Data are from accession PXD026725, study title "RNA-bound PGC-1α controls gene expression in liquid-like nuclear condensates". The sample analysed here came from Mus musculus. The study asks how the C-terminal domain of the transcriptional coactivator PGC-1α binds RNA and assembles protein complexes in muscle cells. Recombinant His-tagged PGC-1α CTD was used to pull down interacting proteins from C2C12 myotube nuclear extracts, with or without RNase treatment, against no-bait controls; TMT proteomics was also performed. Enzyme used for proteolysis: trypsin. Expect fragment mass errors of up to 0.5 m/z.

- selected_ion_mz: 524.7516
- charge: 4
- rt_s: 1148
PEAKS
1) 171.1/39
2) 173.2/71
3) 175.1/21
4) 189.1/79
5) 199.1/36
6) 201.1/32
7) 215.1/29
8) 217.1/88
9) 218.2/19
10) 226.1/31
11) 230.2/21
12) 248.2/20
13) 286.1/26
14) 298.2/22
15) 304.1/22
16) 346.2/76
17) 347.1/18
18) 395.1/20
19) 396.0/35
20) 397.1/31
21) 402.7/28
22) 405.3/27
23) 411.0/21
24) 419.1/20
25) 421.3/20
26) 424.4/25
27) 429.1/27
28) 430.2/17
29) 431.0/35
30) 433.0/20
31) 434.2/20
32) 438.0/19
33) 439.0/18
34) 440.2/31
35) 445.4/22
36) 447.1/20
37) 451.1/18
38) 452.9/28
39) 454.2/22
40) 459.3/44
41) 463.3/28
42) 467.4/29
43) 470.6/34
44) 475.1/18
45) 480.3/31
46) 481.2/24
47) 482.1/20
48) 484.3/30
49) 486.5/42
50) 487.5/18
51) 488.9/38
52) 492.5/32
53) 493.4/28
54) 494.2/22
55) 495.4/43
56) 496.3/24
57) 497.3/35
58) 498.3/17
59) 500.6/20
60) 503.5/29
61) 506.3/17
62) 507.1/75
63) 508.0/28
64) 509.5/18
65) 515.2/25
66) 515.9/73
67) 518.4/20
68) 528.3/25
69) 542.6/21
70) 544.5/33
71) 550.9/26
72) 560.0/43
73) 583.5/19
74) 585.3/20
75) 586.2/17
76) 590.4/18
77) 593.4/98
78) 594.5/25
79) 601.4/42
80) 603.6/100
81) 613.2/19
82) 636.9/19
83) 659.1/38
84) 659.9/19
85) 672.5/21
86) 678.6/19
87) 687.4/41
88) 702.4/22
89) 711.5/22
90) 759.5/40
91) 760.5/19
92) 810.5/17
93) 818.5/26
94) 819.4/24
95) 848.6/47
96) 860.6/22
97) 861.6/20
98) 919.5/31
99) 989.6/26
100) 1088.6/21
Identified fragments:
- y2, 248.2
- y5, 601.4
- y6, 672.5
- y7, 759.5
- y8, 860.6
- y9, 989.6
- y9++, 495.4
- y10++, 560.0
- y11++, 603.6
- y13++, 711.5
- b2, 217.1
- b3, 346.2
- b4, 459.3
- b2-H2O, 199.1
- b5-H2O, 528.3
- a2, 189.1
- y2-H2O or b4++, 230.2
- y7 isotope, 760.5
Assignment: SEEISESESEETSAPKKTK
How sure: firm
Calculated mass: 2094.9805 Da
Precursor error: -1.5 ppm
Explained intensity: 25%
Bonds covered: 12 of 18
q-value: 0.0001
From protein: Atrophin-1 (Atn1, O35126)
Location: 73-91
Observed mass: 2094.977 Da
Order not fixed by the main ion series: S1-E2, S5-E6, S7-E8, P15-K17, T18-K19